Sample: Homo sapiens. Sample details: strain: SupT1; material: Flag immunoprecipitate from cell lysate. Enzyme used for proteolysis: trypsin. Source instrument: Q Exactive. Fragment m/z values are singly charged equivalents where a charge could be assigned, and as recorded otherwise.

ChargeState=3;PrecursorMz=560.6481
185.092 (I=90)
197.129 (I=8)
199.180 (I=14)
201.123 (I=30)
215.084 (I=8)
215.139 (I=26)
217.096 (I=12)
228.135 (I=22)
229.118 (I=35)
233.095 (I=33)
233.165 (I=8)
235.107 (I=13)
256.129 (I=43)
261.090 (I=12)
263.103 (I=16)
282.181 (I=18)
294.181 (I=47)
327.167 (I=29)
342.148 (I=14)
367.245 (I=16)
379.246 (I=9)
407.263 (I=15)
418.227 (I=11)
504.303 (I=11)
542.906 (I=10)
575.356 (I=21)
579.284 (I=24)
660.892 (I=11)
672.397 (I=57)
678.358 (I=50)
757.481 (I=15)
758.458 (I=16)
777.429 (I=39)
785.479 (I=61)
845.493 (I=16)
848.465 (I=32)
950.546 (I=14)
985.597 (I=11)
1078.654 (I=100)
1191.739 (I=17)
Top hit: EMVELPLRHPALFK
Confidence in the match: firm, 99%
Mods: none; Calculated monoisotopic mass: 1678.9229 Da; Error: -0.2 ppm; Share of listed intensity explained: 36%; Bond coverage: 7 of 13; Observed mass: 1678.922 Da; Stretches of unproven order: E1-M2, P6-H9, P10-A11, F13-K14
Peak assignments: a2 (233.095), b2 (261.090), int(PAL) (282.181), y2 (294.181), b3-H2O (342.148), int(PLR) (367.245), y3 (407.263), int(PLRH) (504.303), y5 (575.356), y11²⁺ (660.892), int(PLRHPA) (672.397), y9 (1078.654), y10 (1191.739)